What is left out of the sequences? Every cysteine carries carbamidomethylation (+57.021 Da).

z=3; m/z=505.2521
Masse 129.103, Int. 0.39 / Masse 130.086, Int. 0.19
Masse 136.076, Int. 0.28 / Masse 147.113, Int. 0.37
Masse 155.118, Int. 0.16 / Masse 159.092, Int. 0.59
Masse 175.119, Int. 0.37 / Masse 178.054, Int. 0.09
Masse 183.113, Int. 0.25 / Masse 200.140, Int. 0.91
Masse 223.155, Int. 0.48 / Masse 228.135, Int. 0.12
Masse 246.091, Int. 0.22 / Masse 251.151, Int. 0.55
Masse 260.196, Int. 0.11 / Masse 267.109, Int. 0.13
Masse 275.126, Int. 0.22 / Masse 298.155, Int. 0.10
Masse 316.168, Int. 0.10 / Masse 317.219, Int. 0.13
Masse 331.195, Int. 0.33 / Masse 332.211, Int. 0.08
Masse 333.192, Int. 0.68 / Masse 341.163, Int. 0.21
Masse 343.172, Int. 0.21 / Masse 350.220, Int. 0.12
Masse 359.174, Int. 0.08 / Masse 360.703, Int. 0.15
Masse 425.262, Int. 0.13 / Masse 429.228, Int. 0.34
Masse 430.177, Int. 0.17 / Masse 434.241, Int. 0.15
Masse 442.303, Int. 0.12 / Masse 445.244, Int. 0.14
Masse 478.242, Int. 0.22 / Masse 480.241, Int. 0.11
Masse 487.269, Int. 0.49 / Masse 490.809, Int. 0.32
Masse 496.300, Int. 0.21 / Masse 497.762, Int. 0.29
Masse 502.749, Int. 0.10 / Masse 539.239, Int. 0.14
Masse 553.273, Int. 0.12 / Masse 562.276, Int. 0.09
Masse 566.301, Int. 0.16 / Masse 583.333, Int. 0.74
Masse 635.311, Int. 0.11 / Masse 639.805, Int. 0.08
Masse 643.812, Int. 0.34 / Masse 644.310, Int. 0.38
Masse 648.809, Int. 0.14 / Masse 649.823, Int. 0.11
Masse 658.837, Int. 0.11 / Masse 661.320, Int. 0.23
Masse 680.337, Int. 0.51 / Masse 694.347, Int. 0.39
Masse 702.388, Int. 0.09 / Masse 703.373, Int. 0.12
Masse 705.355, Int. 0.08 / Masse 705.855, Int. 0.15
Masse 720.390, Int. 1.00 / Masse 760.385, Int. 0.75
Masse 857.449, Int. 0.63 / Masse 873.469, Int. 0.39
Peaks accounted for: 175.119 = y1 +R, 425.262 = y3 +HL, 496.300 = y4 +A, 583.333 = y5 +S, 720.390 = y6 +H, 360.703 = y6^2, 857.449 = y7 +H, 429.228 = y7^2, 497.762 = y8^2 +H, 562.276 = y9^2 +E, 643.812 = y10^2 +Y, 228.135 = b2 +NL, 566.301 = y5-NH3, 702.388 = y6-H2O, 553.273 = y9-H2O^2, 661.320 = b11-H2O^2, 200.140 = a2, 136.076 = imm(Y), 644.310 = y10^2 M+1
Possible identities: {"NLYEHHHSAHLR": "99%"}
PTMs: none; Formula: C66H96N24O18; Monoisotopic mass: 1512.7334 Da; Intensity explained: 38%; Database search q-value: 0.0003; Protein's organism: Homo sapiens; Observed mass: 1512.734 Da

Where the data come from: Biological source: Homo sapiens. Sample details: strain: HEK293T; material: cells; genotype: 3x-FLAG-viperin overexpression; treatment: anti-FLAG pull-down; extract: anti-FLAG immunoprecipitation. Proteolysis was carried out with trypsin. Run on Orbitrap Fusion, fragmented with HCD.